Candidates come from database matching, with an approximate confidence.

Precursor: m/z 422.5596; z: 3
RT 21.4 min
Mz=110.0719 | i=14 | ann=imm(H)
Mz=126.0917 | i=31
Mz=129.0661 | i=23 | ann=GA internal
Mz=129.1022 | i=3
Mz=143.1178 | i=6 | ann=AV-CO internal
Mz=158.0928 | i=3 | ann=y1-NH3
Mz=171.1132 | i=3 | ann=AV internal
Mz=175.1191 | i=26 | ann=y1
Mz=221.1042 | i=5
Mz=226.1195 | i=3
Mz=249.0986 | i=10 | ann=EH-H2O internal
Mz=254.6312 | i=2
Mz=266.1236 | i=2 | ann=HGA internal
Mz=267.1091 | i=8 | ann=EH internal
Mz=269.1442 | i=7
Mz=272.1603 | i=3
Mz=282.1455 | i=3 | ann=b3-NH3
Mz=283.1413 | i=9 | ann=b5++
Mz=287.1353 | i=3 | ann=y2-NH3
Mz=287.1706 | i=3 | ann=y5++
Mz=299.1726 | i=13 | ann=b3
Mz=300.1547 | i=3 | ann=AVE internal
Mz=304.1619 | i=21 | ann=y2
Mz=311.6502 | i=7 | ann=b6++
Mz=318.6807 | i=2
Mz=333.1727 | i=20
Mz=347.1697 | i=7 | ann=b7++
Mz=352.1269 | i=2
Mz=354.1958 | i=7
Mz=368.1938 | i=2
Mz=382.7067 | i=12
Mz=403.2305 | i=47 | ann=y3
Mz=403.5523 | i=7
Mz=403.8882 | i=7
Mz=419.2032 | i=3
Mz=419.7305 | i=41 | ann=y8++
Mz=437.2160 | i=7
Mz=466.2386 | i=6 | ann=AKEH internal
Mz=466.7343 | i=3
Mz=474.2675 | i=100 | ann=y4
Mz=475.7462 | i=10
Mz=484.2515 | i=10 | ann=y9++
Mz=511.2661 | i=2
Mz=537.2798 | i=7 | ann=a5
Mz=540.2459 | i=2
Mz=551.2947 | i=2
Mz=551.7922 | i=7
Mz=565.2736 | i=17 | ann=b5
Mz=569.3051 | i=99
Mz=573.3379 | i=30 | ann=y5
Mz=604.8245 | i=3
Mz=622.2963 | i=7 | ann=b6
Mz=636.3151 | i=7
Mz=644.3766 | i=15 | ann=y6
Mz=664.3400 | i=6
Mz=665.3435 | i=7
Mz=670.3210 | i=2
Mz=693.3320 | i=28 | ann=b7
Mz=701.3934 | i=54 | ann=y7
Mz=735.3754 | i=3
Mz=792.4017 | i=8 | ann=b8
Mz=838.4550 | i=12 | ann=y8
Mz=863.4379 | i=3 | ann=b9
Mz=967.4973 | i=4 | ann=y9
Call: [Acetyl]-GAKEHGAVAVER
How sure: 0.65
Other possibilities: GAK[Acetyl]EHGAVAVER [0.30]
Too few site-determining ions to place the modification firmly.
Taxon: Homo sapiens; Measured neutral mass: 1264.657 Da

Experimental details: The sample was prepared from Homo sapiens. Proteolysis was carried out with trypsin. Spectra were acquired by HCD fragmentation.